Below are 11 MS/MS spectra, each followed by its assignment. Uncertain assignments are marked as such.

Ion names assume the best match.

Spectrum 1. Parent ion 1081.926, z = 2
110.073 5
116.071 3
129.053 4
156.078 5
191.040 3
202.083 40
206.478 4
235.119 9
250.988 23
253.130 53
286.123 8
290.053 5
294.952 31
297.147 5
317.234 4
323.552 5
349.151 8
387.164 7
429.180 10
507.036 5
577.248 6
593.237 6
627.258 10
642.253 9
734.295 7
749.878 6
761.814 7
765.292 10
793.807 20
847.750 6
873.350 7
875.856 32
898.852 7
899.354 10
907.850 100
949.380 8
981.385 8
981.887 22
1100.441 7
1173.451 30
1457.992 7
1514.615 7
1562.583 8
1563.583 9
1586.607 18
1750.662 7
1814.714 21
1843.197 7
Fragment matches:
156.078	y1
253.130	y2
627.258	y6
1173.451	y12
765.292	y16²⁺
1586.607	y17
793.807	y17²⁺
1814.714	y19
907.850	y19²⁺
981.385	y20²⁺
202.083	b2
349.151	b3
577.248	b5
235.119	y2-H2O
875.856	y19-CH4SO²⁺
898.852	y19-H2O²⁺
429.180	b4-NH3
286.123	int. PMG
110.073	imm H
899.354	y19-H2O²⁺ isotope
Suggested sequence: SNFPMGPGSDGPM(+15.99)GGMGGMEPH, 50%; alternatively SNFPMGPGSDGPMGGM(+15.99)GGMEPH, 35%
Protein: Single-stranded DNA-binding protein 3 (SSBP3, Q9BWW4) | Residues: 308-329 | Precursor neutral mass: 2161.837 Da

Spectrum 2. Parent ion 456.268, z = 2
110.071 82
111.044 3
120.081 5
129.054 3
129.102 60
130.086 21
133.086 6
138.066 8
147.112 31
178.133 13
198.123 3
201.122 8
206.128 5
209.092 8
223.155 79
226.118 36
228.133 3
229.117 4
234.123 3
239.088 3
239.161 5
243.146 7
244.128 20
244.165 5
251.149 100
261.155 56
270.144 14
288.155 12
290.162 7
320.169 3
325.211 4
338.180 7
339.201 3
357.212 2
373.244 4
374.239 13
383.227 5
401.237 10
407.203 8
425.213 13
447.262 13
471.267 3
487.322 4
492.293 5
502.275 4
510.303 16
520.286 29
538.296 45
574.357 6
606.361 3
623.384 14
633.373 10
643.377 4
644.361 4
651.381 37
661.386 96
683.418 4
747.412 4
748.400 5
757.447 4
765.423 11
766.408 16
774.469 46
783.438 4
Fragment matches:
147.112	y1
261.155	y2
374.239	y3
487.322	y4
244.165	y4²⁺
574.357	y5
661.386	y6
774.469	y7
251.149	b2
338.180	b3
425.213	b4
538.296	b5
651.381	b6
765.423	b7
129.102	y1-H2O
130.086	y1-NH3
243.146	y2-H2O
244.128	y2-NH3
357.212	y3-NH3
643.377	y6-H2O
644.361	y6-NH3
757.447	y7-NH3
320.169	b3-H2O
407.203	b4-H2O
520.286	b5-H2O
633.373	b6-H2O
747.412	b7-H2O
748.400	b7-NH3
223.155	a2
510.303	a5
623.384	a6
447.262	prec-H2O²⁺
201.122	int. LS
228.133	int. LN
270.144	int. LSS-H2O
288.155	int. LSS
401.237	int. LSSL
110.071	imm H
Suggested sequence: HLSSLLNK, 99%
Monoisotopic mass: 910.5236 Da | Protein: Protein kintoun (DNAAF2, Q9NVR5) | Residues: 785-792 | Precursor neutral mass: 910.521 Da | Residues the ladder does not order: none

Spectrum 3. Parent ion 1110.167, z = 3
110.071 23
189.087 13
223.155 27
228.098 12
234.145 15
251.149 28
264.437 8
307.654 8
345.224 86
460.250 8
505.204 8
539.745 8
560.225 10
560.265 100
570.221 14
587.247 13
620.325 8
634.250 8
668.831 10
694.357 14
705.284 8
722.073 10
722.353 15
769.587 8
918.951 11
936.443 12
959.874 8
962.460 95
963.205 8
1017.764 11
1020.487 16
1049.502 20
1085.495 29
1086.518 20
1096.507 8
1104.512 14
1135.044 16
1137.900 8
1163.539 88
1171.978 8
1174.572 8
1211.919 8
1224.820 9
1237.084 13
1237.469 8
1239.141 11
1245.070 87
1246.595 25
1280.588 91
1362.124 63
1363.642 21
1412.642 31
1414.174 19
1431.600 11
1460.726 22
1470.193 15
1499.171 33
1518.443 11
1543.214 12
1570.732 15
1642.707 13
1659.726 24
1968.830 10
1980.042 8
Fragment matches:
345.224	y3
460.250	y4
694.357	y6
1363.642	y12
918.951	y16²⁺
962.460	y17²⁺
1085.495	y19²⁺
1163.539	y21²⁺
1245.070	y22²⁺
1280.588	y23²⁺
1362.124	y24²⁺
1412.642	y25²⁺
189.087	b2
228.098	b3-H2O
587.247	b7-H2O
Suggested sequence: STGSGNTYAYGVMDSGYRPNLSPEEAYDLGR at M+1, 90%
Monoisotopic mass: 3326.4786 Da | Protein: Proteasome subunit beta type-8 (PSMB8, P28062) | Residues: 199-229 | Precursor neutral mass: 3327.479 Da (M+1 peak) | Residues the ladder does not order: S1-T2, G3-N6, G11-V12, M13-D14, G16-P19, N20-E25, A26-Y27, L29-R31

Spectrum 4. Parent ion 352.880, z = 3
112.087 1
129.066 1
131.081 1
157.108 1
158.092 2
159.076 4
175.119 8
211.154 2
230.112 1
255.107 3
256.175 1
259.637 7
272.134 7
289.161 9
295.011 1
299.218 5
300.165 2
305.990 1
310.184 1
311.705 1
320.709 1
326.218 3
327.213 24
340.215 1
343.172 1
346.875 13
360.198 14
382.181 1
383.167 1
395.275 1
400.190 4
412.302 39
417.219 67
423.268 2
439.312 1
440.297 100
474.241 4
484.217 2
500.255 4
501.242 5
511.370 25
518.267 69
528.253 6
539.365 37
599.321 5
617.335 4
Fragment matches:
175.119	y1
289.161	y2
360.198	y3
417.219	y4
518.267	y5
259.637	y5²⁺
617.335	y6
256.175	b2
327.213	b3
440.297	b4
539.365	b5
320.709	b6²⁺
157.108	y1-H2O
158.092	y1-NH3
272.134	y2-NH3
343.172	y3-NH3
400.190	y4-NH3
500.255	y5-H2O
501.242	y5-NH3
599.321	y6-H2O
300.165	y6-H2O²⁺
310.184	b3-NH3
423.268	b4-NH3
311.705	b6-H2O²⁺
340.215	b7-H2O²⁺
299.218	a3
412.302	a4
511.370	a5
346.875	prec-H2O³⁺
129.066	int. GA
131.081	int. TG-CO
159.076	int. TG
230.112	int. TGA
112.087	imm R-NH3
Suggested sequence: RVALVTGANR, 99%
Monoisotopic mass: 1055.6200 Da | Protein: Carbonyl reductase [NADPH] 3 (CBR3, O75828) | Residues: 6-15 | Precursor neutral mass: 1055.618 Da | Residues the ladder does not order: R1-V2

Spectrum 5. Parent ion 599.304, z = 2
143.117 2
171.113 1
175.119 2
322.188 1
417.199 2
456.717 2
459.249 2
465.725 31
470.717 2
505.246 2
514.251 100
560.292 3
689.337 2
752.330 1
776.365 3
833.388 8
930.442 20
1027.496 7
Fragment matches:
175.119	y1
322.188	y2
459.249	y3
560.292	y4
689.337	y5
776.365	y6
833.388	y7
417.199	y7²⁺
930.442	y8
465.725	y8²⁺
1027.496	y9
514.251	y9²⁺
171.113	b2
456.717	y8-H2O²⁺
505.246	y9-H2O²⁺
143.117	a2
Suggested sequence: AVPPGSETHFR, 99%
Monoisotopic mass: 1196.5938 Da | Protein: BolA-like protein 1 (BOLA1, Q9Y3E2) | Residues: 59-69 | Precursor neutral mass: 1196.593 Da | Residues the ladder does not order: A1-V2

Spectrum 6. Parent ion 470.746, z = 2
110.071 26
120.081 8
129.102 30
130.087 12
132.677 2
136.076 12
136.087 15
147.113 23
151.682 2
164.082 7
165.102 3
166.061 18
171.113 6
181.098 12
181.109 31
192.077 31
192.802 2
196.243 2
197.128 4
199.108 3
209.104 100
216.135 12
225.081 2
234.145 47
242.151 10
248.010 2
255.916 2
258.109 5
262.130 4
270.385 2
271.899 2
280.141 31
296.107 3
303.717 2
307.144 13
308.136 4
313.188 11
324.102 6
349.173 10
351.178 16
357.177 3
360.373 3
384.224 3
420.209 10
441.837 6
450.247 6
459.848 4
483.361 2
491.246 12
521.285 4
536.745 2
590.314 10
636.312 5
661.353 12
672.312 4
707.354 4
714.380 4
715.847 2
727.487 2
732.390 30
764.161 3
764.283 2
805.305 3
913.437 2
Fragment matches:
147.113	y1
234.145	y2
349.173	y3
420.209	y4
491.246	y5
590.314	y6
661.353	y7
732.390	y8
209.104	b2
280.141	b3
351.178	b4
450.247	b5
521.285	b6
707.354	b8
129.102	y1-H2O
130.087	y1-NH3
216.135	y2-H2O
714.380	y8-H2O
262.130	b3-H2O
181.109	a2
171.113	int. AV
242.151	int. AAV
258.109	int. AAD
313.188	int. AAVA
357.177	int. VAAD
110.071	imm H
Suggested sequence: AHAAVAADSK, 99%
Monoisotopic mass: 939.4774 Da | Protein: Glutathione hydrolase 5 proenzyme (GGT5, P36269) | Residues: 42-51 | Precursor neutral mass: 939.477 Da | Residues the ladder does not order: A1-H2

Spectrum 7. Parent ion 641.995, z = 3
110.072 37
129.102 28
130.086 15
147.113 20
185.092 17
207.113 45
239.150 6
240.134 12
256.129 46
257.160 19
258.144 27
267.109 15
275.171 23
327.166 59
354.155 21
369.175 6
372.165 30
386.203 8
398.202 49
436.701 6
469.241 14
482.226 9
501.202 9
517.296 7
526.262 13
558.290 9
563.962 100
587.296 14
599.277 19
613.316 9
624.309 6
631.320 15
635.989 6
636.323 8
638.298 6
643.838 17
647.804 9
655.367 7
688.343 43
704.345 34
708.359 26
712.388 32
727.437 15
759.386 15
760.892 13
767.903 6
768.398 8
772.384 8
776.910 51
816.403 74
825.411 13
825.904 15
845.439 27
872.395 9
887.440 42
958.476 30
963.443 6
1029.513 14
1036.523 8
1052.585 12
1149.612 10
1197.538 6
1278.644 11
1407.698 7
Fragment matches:
147.113	y1
275.171	y2
517.296	y4
727.437	y6
1052.585	y9
655.367	y11²⁺
712.388	y12²⁺
776.910	y13²⁺
845.439	y14²⁺
563.962	y14³⁺
372.165	b3
501.202	b4
872.395	b7
436.701	b7²⁺
1197.538	b10
599.277	b10²⁺
647.804	b11²⁺
1407.698	b12
704.345	b12²⁺
760.892	b13²⁺
825.411	b14²⁺
129.102	y1-H2O
130.086	y1-NH3
257.160	y2-H2O
258.144	y2-NH3
386.203	y3-H2O
767.903	y13-H2O²⁺
768.398	y13-NH3²⁺
354.155	b3-H2O
816.403	b14-H2O²⁺
207.113	a2
635.989	prec-H2O³⁺
636.323	prec-NH3³⁺
267.109	int. HE
110.072	imm H
Suggested sequence: SFHENTRPPMPILEQK, 99%
Monoisotopic mass: 1922.9673 Da | Protein: Collagen alpha-1(XX) chain (COL20A1, Q9P218) | Residues: 1212-1227 | Precursor neutral mass: 1922.963 Da | Residues the ladder does not order: S1-F2, T6-R7, P8-M10

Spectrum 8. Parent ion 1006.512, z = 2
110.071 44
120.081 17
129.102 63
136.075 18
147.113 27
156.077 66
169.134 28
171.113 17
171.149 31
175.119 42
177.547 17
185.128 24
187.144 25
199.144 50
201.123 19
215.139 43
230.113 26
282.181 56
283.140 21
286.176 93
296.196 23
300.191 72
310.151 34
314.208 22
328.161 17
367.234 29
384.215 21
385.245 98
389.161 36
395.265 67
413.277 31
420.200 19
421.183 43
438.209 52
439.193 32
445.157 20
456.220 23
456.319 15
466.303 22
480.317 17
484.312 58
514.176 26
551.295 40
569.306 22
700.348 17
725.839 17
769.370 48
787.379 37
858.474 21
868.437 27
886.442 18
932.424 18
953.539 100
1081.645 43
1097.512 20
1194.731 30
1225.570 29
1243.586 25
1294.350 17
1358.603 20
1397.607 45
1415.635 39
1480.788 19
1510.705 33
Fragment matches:
156.077	y1
328.161	y3
456.220	y4
569.306	y5
700.348	y6
787.379	y7
886.442	y8
1243.586	y12
1358.603	y13
1415.635	y14
199.144	b2
300.191	b3
413.277	b4
484.312	b5
310.151	y3-H2O
438.209	y4-H2O
439.193	y4-NH3
551.295	y5-H2O
769.370	y7-H2O
868.437	y8-H2O
1097.512	y10-H2O
1225.570	y12-H2O
1397.607	y14-H2O
1510.705	y15-H2O
282.181	b3-H2O
395.265	b4-H2O
466.303	b5-H2O
171.149	a2
456.319	a5
171.113	int. IG
185.128	int. LA
187.144	int. TL-CO
201.123	int. VT
215.139	int. TL
230.113	int. QT
286.176	int. TLA
296.196	int. VTL-H2O
314.208	int. VTL
385.245	int. VTLA
110.071	imm H
Suggested sequence: VVTLAIGDGANDVSMIQTAH, 99%
Monoisotopic mass: 2011.0044 Da | Protein: Phospholipid-transporting ATPase IA (ATP8A1, Q9Y2Q0) | Residues: 794-813 | Precursor neutral mass: 2011.009 Da | Residues the ladder does not order: G9-D12, T18-A19

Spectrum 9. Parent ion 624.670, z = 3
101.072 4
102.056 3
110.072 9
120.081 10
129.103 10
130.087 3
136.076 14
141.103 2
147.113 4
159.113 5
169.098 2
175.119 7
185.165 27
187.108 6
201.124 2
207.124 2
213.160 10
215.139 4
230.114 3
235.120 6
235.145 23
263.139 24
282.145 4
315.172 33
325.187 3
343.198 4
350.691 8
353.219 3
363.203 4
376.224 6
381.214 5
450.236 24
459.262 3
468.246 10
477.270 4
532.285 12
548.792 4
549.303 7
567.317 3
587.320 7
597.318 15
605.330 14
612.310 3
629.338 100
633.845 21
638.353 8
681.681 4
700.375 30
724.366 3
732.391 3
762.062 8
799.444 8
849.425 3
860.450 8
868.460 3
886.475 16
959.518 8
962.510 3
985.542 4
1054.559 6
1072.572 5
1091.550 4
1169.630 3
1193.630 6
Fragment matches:
175.119	y1
532.285	y5
629.338	y6
315.172	y6²⁺
700.375	y7
350.691	y7²⁺
1169.630	y12
633.845	y13²⁺
263.139	b2
376.224	b3
477.270	b4
605.330	b5
799.444	b7
886.475	b8
985.542	b9
1072.572	b10
612.310	y6-NH3
459.262	b4-H2O
587.320	b5-H2O
868.460	b8-H2O
1054.559	b10-H2O
235.145	a2
141.103	int. AP-CO
159.113	int. SV-CO
169.098	int. AP
185.165	int. VL-CO
187.108	int. SV
213.160	int. VL
215.139	int. LT
230.114	int. TQ
282.145	int. PPS
325.187	int. VAPG
343.198	int. LTQ
381.214	int. PPSV
468.246	int. PPSVS
567.317	int. PPSVSV
101.072	imm Q
136.076	imm Y
Suggested sequence: YVLTQPPSVSVAPGQTAR at M+1, 90%
Monoisotopic mass: 1869.9949 Da | Protein: Immunoglobulin lambda variable 3-21 (IGLV3-21, P80748) | Residues: 21-38 | Precursor neutral mass: 1870.988 Da (M+1 peak) | Residues the ladder does not order: Y1-V2, G14-A17

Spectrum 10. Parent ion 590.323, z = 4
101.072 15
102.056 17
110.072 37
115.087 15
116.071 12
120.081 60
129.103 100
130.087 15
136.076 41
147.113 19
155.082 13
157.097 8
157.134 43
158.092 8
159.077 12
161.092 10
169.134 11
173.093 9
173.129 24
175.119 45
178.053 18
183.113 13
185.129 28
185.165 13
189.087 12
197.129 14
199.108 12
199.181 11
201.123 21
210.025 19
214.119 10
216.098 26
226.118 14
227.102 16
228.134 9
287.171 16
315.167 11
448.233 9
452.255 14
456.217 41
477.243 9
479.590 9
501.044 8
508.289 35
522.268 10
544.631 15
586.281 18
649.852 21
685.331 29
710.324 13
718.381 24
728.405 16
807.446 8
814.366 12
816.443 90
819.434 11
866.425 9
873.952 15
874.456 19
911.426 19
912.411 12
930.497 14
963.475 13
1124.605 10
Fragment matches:
175.119	y1
508.289	y4
819.434	y7
649.852	y11²⁺
718.381	y12²⁺
816.443	y14²⁺
544.631	y14³⁺
873.952	y15²⁺
930.497	y16²⁺
185.129	b2
158.092	y1-NH3
157.134	a2
214.119	int. GGV
216.098	int. TGG
315.167	int. TGGV
110.072	imm H
136.076	imm Y
874.456	y15²⁺ isotope
Suggested sequence: IATGGVIDPVHSHRVPVDVAYR, 90%
Monoisotopic mass: 2357.2604 Da | Precursor neutral mass: 2357.263 Da | Residues the ladder does not order: I1-A2, T3-V6, P9-V10, S12-V15, P16-D18, V19-Y21

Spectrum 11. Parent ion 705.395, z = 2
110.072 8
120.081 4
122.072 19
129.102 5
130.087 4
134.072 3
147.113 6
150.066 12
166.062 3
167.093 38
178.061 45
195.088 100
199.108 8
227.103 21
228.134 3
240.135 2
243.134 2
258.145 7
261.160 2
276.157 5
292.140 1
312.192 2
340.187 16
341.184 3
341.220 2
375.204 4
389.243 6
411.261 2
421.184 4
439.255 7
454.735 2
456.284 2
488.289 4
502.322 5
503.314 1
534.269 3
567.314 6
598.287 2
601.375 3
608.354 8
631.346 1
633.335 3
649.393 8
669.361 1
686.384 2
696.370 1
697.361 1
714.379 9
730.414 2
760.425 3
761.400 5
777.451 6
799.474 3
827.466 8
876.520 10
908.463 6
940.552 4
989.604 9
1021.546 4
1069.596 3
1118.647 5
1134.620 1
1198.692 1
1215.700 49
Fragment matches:
147.113	y1
276.157	y2
389.243	y3
502.322	y4
649.393	y5
777.451	y6
876.520	y7
989.604	y8
1118.647	y9
1215.700	y10
608.354	y10²⁺
195.088	b2
292.140	b3
421.184	b4
534.269	b5
633.335	b6
761.400	b7
908.463	b8
454.735	b8²⁺
1021.546	b9
129.102	y1-H2O
130.087	y1-NH3
258.145	y2-H2O
760.425	y6-NH3
167.093	a2
199.108	int. PE-CO
227.103	int. PE
228.134	int. VQ
243.134	int. EI
261.160	int. FL
340.187	int. PEI
341.220	int. IVQ
375.204	int. VQF
439.255	int. PEIV
488.289	int. IVQF
567.314	int. PEIVQ
714.379	int. PEIVQF
110.072	imm H
120.081	imm F
Suggested sequence: GHPEIVQFLLEK, 99%
Monoisotopic mass: 1408.7715 Da | Protein: NAD-capped RNA hydrolase NUDT12 (NUDT12, Q9BQG2) | Residues: 57-68 | Precursor neutral mass: 1408.775 Da | Residues the ladder does not order: G1-H2

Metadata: The sample analysed here came from Homo sapiens. Fragmented using HCD.